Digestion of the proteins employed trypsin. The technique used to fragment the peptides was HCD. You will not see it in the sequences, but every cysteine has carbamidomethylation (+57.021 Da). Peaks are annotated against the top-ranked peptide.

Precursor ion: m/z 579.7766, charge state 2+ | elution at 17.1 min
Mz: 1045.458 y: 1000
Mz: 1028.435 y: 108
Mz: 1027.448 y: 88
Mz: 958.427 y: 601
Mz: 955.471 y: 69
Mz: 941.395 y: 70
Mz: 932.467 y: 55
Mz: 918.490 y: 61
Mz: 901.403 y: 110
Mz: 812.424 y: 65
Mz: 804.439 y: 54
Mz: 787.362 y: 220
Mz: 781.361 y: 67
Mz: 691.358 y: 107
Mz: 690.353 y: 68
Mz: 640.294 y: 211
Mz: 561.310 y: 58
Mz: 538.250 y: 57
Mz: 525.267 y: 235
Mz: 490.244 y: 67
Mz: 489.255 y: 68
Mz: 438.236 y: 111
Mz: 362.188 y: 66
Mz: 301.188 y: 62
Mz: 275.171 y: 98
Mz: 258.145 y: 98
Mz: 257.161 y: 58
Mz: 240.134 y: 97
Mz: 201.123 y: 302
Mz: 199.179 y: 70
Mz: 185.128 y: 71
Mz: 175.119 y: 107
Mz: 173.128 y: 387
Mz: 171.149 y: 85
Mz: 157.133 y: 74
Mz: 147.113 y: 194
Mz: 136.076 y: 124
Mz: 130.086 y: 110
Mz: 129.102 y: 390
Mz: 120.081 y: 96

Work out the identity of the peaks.
147.113 is y1 +K; 275.171 is y2 +Q; 438.236 is y3 +Y; 525.267 is y4 +S; 640.294 is y5 +D; 787.362 is y6 +F; 901.403 is y7 +N; 958.427 is y8 +G; 1045.458 is y9 +S; 201.123 is b2 +IS; 258.145 is b3 +G; 129.102 is y1-H2O; 130.086 is y1-NH3; 257.161 is y2-H2O; 941.395 is y8-NH3; 1027.448 is y9-H2O; 1028.435 is y9-NH3; 240.134 is b3-H2O; 173.128 is a2; 120.081 is imm F; 136.076 is imm Y

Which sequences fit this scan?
{"ISGNFDSYQK": "almost certain"}